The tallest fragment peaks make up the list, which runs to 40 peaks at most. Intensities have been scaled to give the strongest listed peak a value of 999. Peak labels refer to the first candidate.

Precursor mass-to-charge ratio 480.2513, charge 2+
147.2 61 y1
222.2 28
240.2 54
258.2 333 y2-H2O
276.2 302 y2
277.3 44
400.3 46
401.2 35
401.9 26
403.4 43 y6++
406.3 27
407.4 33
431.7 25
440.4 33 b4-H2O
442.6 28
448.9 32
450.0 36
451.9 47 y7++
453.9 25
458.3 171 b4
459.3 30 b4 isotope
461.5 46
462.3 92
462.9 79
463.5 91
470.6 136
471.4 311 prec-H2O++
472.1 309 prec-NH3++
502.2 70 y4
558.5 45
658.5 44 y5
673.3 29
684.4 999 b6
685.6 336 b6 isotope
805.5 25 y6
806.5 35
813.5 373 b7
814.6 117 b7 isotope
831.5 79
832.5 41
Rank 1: GPFRPEEK, probability 0.99
Modifications: none
Precursor error: +0.9 ppm
Explained intensity: 76%
Cleavages seen: 6 of 7
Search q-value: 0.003

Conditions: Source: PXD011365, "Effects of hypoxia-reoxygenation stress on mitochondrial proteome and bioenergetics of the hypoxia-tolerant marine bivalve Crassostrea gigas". The sample was sourced from Magallana gigas. Sample details: material: gill mitochondria. Digestion of the proteins employed trypsin. The fragmentation method was CID. Fragment m/z values are accurate only to about 0.5.